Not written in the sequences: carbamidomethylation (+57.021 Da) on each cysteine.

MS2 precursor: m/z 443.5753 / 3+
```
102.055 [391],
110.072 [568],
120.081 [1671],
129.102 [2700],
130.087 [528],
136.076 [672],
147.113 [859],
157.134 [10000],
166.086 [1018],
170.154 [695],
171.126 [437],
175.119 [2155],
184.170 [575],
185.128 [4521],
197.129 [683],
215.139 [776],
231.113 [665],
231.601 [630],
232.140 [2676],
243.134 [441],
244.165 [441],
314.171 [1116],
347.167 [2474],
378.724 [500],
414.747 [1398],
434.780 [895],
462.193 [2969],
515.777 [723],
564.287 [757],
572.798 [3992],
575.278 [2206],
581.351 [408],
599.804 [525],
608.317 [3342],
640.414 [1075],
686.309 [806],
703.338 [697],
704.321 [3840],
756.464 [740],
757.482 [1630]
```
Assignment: LANSDVMGRPIR
P(correct): 0.90
Calculated mass: 1327.7031 Da; Precursor error: +0.8 ppm; Share of listed intensity explained: 44%; Bond coverage: 5 of 11; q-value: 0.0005; From protein: Protein for assembly of pre-ribosomal particles containing 18S rRNA (Esi_0145_0036, D8LF99); Position in protein: 436-447; Organism: Ectocarpus siliculosus
Fragment ions:
```
102.055 [391] ?,
110.072 [568] ?,
120.081 [1671] ?,
129.102 [2700] ?,
130.087 [528] ?,
136.076 [672] ?,
147.113 [859] ?,
157.134 [10000] a2,
166.086 [1018] ?,
170.154 [695] ?,
171.126 [437] ?,
175.119 [2155] y1,
184.170 [575] ?,
185.128 [4521] b2,
197.129 [683] ?,
215.139 [776] ?,
231.113 [665] ?,
231.601 [630] ?,
232.140 [2676] ?,
243.134 [441] ?,
244.165 [441] ?,
314.171 [1116] ?,
347.167 [2474] ?,
378.724 [500] ?,
414.747 [1398] y7²⁺,
434.780 [895] ?,
462.193 [2969] ?,
515.777 [723] y9²⁺,
564.287 [757] y10-NH3²⁺,
572.798 [3992] y10²⁺,
575.278 [2206] ?,
581.351 [408] y5-NH3,
599.804 [525] y11-NH3²⁺,
608.317 [3342] y11²⁺,
640.414 [1075] ?,
686.309 [806] ?,
703.338 [697] ?,
704.321 [3840] ?,
756.464 [740] ?,
757.482 [1630] ?
```

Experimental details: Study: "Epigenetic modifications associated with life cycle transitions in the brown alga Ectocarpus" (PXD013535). The sample under study is from Ectocarpus siliculosus. Recorded for this sample: strain: Ec32; material: histones from isolated nuclei; extract: acid-extracted histones, SDS-PAGE gel band, protease digest. Enzyme: trypsin. Instrument: Q Exactive HF-X; fragmentation: HCD.